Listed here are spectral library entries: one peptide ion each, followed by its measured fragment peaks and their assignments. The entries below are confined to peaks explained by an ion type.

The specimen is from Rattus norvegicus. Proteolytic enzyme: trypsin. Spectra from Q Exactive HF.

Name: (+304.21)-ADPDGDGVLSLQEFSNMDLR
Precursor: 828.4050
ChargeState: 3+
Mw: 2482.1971
productMz: [120.08, 175.12, 288.20, 376.25, 491.28, 648.31, 703.36, 735.35, 760.38, 875.41, 882.41, 932.43, 1003.50, 1011.46, 1031.50, 1121.50, 1122.49, 1139.51, 1213.60, 1252.60, 1339.63, 1452.72]
relInt: [11, 12, 38, 8, 59, 8, 27, 21, 10, 27, 34, 100, 13, 35, 45, 7, 13, 37, 11, 15, 31, 17]
annotation: ["imm(F)", "y1", "y2", "b1", "b2", "y5", "b4", "y6", "b5", "b6", "y7", "b7", "a8", "y8", "b8", "y9-H2O", "y9-NH3", "y9", "b10-H2O", "y10", "y11", "y12"]
Estimated probability: 99%

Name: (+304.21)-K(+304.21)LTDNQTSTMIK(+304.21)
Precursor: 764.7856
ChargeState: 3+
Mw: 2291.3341
productMz: [305.21, 451.32, 564.40, 695.44, 737.52, 796.49, 883.52, 984.57, 1066.68, 1180.72, 1226.67, 1280.78, 1308.78, 1409.83, 1478.84, 1496.86, 1579.89, 1597.90, 1710.93, 1728.94, 1842.03]
relInt: [22, 100, 57, 41, 27, 39, 52, 42, 71, 38, 30, 31, 68, 47, 27, 36, 73, 50, 23, 32, 24]
annotation: ["intact tag", "y1", "y2", "y3", "b1", "y4", "y5", "y6", "b4", "b5", "y8", "a6", "b6", "b7", "b8-H2O", "b8", "b9-H2O", "b9", "b10-H2O", "b10", "b11"]
Estimated probability: 99%

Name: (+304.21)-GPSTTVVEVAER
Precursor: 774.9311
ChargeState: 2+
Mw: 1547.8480
productMz: [175.12, 305.21, 362.24, 474.27, 647.37, 702.38, 730.41, 748.42, 801.45, 829.47, 847.48, 902.49, 946.55, 1003.54, 1075.60, 1090.57, 1174.66, 1187.63, 1548.85]
relInt: [8, 2, 5, 5, 1, 1, 2, 4, 1, 4, 6, 2, 3, 2, 5, 1, 2, 9, 100]
annotation: ["y1", "intact tag", "b1", "y4", "b4", "y6", "b5-H2O", "b5", "y7", "b6-H2O", "b6", "y8", "b7", "y9", "b8", "y10", "b9", "y11", "parent"]
Estimated probability: 99%